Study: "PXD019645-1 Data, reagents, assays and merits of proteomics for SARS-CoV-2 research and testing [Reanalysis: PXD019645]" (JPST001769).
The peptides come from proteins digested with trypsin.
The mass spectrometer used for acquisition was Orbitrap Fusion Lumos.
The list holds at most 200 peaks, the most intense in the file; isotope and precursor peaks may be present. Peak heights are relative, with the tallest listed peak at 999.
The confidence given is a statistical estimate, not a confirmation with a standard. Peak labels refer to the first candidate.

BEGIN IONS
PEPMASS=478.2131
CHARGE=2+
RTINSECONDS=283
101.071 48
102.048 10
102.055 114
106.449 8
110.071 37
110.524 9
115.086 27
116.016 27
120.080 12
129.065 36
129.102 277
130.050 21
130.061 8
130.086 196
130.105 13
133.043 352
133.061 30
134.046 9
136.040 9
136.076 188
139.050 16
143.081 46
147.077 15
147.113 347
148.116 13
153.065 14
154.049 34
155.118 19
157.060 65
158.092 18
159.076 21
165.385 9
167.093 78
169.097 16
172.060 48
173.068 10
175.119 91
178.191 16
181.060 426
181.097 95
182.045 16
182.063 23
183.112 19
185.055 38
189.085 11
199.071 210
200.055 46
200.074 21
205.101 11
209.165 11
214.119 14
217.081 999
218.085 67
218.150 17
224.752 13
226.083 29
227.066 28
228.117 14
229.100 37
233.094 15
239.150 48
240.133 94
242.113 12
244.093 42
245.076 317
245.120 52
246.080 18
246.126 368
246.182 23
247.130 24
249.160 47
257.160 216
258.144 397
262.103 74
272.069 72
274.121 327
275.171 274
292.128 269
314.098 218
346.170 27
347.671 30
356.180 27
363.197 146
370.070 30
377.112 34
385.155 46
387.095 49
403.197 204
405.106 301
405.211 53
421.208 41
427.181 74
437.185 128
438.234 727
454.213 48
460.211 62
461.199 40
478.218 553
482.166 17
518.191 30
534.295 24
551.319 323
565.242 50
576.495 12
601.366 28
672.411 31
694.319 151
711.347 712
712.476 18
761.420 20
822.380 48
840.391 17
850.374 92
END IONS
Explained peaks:
- 147.113: y1 +K
- 275.171: y2 +Q
- 438.234: y3 +Y
- 551.319: y4 +I
- 711.347: y5 +C(cam)
- 356.180: y5 2+
- 840.391: y6 +E
- 245.076: b2 +DE
- 405.106: b3 +C(cam)
- 518.191: b4 +I
- 129.102: y1-H2O
- 130.086: y1-NH3
- 257.160: y2-H2O
- 258.144: y2-NH3
- 421.208: y3-NH3
- 534.295: y4-NH3
- 694.319: y5-NH3
- 822.380: y6-H2O
- 227.066: b2-H2O
- 387.095: b3-H2O
- 217.081: a2
- 377.112: a3
- 246.126: int. C(cam)I-CO
- 274.121: int. C(cam)I
- 292.128: int. YQ
- 405.211: int. IYQ
- 437.185: int. C(cam)IY
- 565.242: int. C(cam)IYQ
- 101.071: immonium Q
- 102.055: immonium E
- 133.043: immonium C(cam)
- 136.076: immonium Y
- 134.046: immonium C(cam) M+1
- 148.116: y1 M+1
- 218.085: a2 M+1
- 246.080: b2 M+1
- 247.130: int. C(cam)I-CO M+1
First choice: DEC(cam)IYQK
Estimated probability: 99%
Mods: carbamidomethylation on C3
Elemental formula: C40H62N10O15S
Matched intensity: 65%
Backbone bonds with an ion: 6 of 6
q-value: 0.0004
Precursor neutral mass: 954.412 Da
Order not shown by the fragments: none